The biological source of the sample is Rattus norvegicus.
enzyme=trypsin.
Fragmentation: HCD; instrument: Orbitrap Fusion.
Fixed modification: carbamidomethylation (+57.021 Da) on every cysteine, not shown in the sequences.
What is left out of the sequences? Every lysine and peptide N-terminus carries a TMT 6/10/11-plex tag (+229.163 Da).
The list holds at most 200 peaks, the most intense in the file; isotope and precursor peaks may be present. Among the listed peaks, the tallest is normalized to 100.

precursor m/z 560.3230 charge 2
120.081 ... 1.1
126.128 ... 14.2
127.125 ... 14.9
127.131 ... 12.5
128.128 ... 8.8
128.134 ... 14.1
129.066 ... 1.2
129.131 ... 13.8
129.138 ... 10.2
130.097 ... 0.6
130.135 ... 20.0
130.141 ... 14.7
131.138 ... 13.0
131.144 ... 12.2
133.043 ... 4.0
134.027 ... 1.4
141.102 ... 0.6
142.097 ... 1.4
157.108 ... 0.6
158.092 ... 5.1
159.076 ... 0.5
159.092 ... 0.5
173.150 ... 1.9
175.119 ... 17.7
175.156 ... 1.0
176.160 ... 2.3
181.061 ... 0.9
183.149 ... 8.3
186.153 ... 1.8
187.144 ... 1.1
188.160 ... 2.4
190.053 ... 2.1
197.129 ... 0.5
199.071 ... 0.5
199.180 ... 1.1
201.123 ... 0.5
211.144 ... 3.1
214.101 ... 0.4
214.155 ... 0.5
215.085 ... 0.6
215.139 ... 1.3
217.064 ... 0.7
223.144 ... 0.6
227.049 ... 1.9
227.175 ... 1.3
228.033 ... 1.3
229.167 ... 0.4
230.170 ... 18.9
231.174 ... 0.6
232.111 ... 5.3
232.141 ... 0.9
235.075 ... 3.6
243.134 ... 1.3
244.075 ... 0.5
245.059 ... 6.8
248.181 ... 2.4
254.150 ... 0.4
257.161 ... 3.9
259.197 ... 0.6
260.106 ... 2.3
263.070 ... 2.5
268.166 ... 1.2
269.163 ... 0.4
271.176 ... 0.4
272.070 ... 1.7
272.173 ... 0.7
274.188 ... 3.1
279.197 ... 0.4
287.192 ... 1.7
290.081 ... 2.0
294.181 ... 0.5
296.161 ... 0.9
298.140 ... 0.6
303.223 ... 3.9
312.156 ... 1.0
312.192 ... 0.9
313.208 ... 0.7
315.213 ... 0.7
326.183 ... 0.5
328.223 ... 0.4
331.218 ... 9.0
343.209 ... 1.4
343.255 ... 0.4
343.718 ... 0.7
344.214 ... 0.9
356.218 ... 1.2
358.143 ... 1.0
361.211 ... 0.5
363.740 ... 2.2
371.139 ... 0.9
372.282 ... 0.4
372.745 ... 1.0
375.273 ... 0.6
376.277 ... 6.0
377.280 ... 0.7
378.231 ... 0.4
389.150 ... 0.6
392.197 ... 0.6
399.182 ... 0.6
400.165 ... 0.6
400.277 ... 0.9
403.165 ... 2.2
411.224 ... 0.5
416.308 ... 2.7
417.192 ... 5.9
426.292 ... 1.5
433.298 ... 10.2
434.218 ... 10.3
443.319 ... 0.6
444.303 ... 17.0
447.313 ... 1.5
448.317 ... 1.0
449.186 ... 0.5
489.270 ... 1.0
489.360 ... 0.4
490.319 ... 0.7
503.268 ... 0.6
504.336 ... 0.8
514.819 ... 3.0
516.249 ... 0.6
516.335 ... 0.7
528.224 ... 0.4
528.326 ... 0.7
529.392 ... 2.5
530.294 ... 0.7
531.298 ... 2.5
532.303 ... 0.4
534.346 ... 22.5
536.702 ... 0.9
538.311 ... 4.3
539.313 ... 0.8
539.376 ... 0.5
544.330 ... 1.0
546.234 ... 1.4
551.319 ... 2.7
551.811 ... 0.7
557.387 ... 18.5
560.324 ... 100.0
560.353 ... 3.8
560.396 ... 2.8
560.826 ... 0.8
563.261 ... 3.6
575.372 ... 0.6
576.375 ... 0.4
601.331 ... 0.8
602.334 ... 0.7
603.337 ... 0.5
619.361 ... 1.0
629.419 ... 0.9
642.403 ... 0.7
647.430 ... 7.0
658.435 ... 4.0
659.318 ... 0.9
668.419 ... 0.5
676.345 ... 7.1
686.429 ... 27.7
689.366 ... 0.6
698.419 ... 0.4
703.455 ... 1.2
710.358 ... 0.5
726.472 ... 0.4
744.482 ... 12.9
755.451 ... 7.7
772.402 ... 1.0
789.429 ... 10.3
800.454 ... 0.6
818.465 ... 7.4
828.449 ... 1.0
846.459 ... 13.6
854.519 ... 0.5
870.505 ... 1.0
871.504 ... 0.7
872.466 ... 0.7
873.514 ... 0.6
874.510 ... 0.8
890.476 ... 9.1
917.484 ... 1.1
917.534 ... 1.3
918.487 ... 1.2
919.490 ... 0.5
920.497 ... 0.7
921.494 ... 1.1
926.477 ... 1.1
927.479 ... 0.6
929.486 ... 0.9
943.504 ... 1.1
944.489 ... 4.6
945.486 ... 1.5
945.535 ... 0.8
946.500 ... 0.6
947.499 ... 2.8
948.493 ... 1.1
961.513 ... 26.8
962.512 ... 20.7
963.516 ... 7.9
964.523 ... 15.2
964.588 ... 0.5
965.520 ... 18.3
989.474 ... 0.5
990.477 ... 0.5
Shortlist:
#1 TLLECVR, 0.99
Modifications: only the fixed ones | Chemical formula: C45[13C]4H87N12[15N]O14S | Share of listed intensity explained: 59% | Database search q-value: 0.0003 | Protein: Vacuolar protein sorting-associated protein 51 homolog (Vps51, A6HZC7) | Residues: 710-716 | Taxon: Rattus norvegicus | Precursor neutral mass: 1118.631 Da | Order not shown by the fragments: none
Identified fragments:
m/z 126.128: reporter ion
m/z 127.125: reporter ion
m/z 127.131: reporter ion
m/z 128.128: reporter ion
m/z 128.134: reporter ion
m/z 129.131: reporter ion
m/z 129.138: reporter ion
m/z 130.135: reporter ion
m/z 130.141: reporter ion
m/z 131.138: reporter ion
m/z 131.144: reporter ion
m/z 133.043: Imm-C(cam)
m/z 157.108: y1-H2O+
m/z 158.092: y1-NH3+
m/z 175.119: y1+
m/z 230.170: tag ion
m/z 231.174: tag ion 13C
m/z 257.161: y2-NH3+
m/z 274.188: y2+
m/z 303.223: a1+
m/z 331.218: b1+
m/z 356.218: internal-LLE
m/z 371.139: internal-ECV-H2O
m/z 389.150: internal-ECV
m/z 403.165: internal-LEC
m/z 416.308: a2+
m/z 417.192: y3-NH3+
m/z 426.292: b2-H2O+
m/z 434.218: y3+
m/z 444.303: b2+
m/z 516.249: internal-LLEC
m/z 529.392: a3+
m/z 539.376: b3-H2O+
m/z 546.234: y4-NH3+
m/z 551.319: parent-H2O++
m/z 551.811: parent-NH3++
m/z 557.387: b3+
m/z 560.324: parent++
m/z 560.826: parent++ 13C
m/z 563.261: y4+
m/z 658.435: a4+
m/z 659.318: y5-NH3+
m/z 668.419: b4-H2O+
m/z 676.345: y5+
m/z 686.429: b4+
m/z 772.402: y6-NH3+
m/z 789.429: y6+
m/z 818.465: a5+
m/z 828.449: b5-H2O+
m/z 846.459: b5+
m/z 917.534: a6+
m/z 945.535: b6+